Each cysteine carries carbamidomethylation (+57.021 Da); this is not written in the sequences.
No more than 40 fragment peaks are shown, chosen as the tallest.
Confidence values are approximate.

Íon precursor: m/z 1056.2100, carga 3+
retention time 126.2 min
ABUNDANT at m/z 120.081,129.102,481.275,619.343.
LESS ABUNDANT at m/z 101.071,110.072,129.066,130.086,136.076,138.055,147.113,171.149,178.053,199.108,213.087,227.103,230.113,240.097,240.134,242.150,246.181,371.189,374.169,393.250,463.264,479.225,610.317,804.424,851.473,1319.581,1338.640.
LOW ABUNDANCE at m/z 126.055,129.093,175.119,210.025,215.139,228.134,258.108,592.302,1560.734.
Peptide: (pyro)-QQKLEQLELEKQKLQEEQENAPEFVK
ID confidence: 0.90
Modified residues: cyclisation to pyroglutamate on the N-terminus
Molecular formula: C139H224N36O48
Calculated mass: 3165.6194 Da
Share of listed intensity explained: 61%
Protein match: Protein FAM107B (FAM107B, Q9H098)
Residues: 88-113
Organism: Homo sapiens
Peak identities:
147.11 → y1
246.18 → y2
393.25 → y3
619.34 → y5
804.42 → y7
1560.73 → y13
240.10 → b2
481.28 → b4
610.32 → b5
129.10 → y1-H2O
130.09 → y1-NH3
463.26 → b4-H2O
592.30 → b5-H2O
371.19 → internal-LEQ
374.17 → internal-PEF
101.07 → imm(Q)
120.08 → imm(F)

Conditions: Sample origin: Homo sapiens. Sample conditions: material: peripheral blood mononuclear cells; treatment: inflammatory stimulation; extract: cytoplasmic protein fraction; method: Q Exactive, shotgun LC-MS/MS. Protease: trypsin. Tandem mass spectra were obtained by HCD.